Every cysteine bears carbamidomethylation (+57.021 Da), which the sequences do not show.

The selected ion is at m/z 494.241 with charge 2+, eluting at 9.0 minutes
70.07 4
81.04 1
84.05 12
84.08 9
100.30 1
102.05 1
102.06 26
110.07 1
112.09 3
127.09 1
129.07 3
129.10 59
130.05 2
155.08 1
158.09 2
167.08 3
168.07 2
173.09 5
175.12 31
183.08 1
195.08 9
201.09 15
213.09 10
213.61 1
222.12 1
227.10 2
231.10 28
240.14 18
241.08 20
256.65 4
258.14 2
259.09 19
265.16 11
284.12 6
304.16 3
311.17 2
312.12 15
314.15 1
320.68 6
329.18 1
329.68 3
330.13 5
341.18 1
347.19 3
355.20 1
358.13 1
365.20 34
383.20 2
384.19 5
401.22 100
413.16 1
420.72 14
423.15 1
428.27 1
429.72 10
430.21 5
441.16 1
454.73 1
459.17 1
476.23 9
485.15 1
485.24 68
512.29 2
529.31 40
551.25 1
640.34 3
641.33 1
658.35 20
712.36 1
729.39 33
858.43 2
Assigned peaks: 175.12 y1, 304.16 y2, 401.22 y3, 529.31 y4, 265.16 y4^2, 658.35 y5, 329.68 y5^2, 729.39 y6, 365.20 y6^2, 858.43 y7, 429.72 y7^2, 259.09 b2, 330.13 b3, 459.17 b4, 158.09 y1-17, 383.20 y3-18, 384.19 y3-17, 512.29 y4-17, 256.65 y4-17^2, 640.34 y5-18, 320.68 y5-18^2, 712.36 y6-17, 420.72 y7-18^2, 241.08 b2-18, 312.12 b3-18, 441.16 b4-18, 102.06 a1, 231.10 a2, 485.24 p-18^2, 173.09 int(EA-28), 183.08 int(EA-18), 201.09 int(EA), 227.10 int(PE), 240.14 int(EK-18), 258.14 int(EK), 311.17 int(AEK-18), 329.18 int(AEK), 355.20 int(EKP), 70.07 imm(P), 84.05 imm(E-18), 84.08 imm(K-17), 112.09 imm(R-17)
Candidate: EEAEKPER
Confidence: 0.99
Other possibilities: none close
Calculated monoisotopic mass: 986.4669 Da
Bonds covered: 7 of 7
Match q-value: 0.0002
Protein: Glucosidase 2 subunit beta (PRKCSH, P14314)
Observed mass: 986.467 Da

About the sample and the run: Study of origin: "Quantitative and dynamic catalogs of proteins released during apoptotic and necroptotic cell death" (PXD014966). Species sampled: Homo sapiens. Urea denaturation and sonication, DTT reduction, iodoacetamide alkylation, LysC/trypsin overnight digestion, C18 StageTip cleanup; label-free LC-MS/MS on Orbitrap instruments. Digestion was done with trypsin. Fragmentation: HCD.